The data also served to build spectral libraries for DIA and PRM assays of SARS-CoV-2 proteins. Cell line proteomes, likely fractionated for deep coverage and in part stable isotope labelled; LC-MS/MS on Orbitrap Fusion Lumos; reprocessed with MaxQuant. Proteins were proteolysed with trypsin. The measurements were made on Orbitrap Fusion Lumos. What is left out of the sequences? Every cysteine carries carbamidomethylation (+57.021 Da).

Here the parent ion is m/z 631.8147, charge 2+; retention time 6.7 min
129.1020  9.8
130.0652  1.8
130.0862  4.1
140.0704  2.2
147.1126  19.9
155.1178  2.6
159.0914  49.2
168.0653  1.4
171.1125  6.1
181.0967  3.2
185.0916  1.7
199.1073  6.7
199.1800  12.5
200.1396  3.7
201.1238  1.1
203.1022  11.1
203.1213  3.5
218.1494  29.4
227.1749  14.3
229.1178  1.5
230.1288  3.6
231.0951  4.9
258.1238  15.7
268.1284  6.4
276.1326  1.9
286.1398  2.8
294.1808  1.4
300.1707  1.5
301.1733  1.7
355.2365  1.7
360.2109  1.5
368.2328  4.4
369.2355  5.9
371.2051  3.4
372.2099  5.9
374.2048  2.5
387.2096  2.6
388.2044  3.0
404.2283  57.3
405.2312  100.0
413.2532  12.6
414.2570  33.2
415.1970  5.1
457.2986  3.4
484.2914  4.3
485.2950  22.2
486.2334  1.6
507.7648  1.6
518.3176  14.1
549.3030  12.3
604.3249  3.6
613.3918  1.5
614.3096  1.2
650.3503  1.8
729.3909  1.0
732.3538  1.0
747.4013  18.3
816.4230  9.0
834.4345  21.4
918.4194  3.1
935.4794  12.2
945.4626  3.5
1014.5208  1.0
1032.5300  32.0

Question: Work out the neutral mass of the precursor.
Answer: The value is 1261.615 Da, the product of (m/z − 1.00728) and 2.

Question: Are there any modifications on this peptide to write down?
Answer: None to report.

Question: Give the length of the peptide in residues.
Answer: 12 amino acid residues.

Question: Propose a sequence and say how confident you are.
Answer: TEPTSPTPSAFK [0.99]

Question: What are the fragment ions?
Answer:
* 129.1020 = y1-H2O
* 130.0862 = y1-NH3
* 147.1126 = y1
* 203.1022 = a2
* 231.0951 = b2
* 268.1284 = internal-PTS-H2O
* 286.1398 = internal-PTS
* 294.1808 = y2
* 374.2048 = y7++
* 507.7648 = y10-H2O++
* 549.3030 = y5
* 650.3503 = y6
* 729.3909 = y7-H2O
* 747.4013 = y7
* 816.4230 = y8-H2O
* 834.4345 = y8
* 935.4794 = y9
* 1014.5208 = y10-H2O
* 1032.5300 = y10

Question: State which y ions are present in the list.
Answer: y1, y2, y5, y6, y7, y8, y9 and y10.